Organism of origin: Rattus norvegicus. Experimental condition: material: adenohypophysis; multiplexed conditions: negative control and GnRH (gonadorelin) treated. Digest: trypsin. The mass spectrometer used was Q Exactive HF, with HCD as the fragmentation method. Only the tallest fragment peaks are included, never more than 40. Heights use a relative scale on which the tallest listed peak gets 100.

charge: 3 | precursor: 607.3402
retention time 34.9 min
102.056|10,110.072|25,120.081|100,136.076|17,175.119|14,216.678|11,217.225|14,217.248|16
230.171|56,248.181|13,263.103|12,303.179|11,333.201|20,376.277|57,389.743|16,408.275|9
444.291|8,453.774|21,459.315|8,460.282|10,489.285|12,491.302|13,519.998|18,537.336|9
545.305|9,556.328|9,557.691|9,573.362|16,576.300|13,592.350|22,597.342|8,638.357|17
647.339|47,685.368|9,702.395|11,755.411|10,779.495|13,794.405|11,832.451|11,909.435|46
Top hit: [TMT6plex]-K[TMT6plex]IDMDVDIEQR
How sure: very likely
Theoretical neutral mass: 1818.9915 Da; Error: +4.0 ppm; Share of listed intensity explained: 17%; Cleavages seen: 4 of 10; Neutral mass: 1818.999 Da; Residues the ladder does not order: K1-D3, M4-D7, I8-E9
Peak labels: 230.171 whole tag, 638.357 b7(2+), 175.119 y1, 303.179 y2, 102.056 imm. E, 408.275 b3(2+), 545.305 y4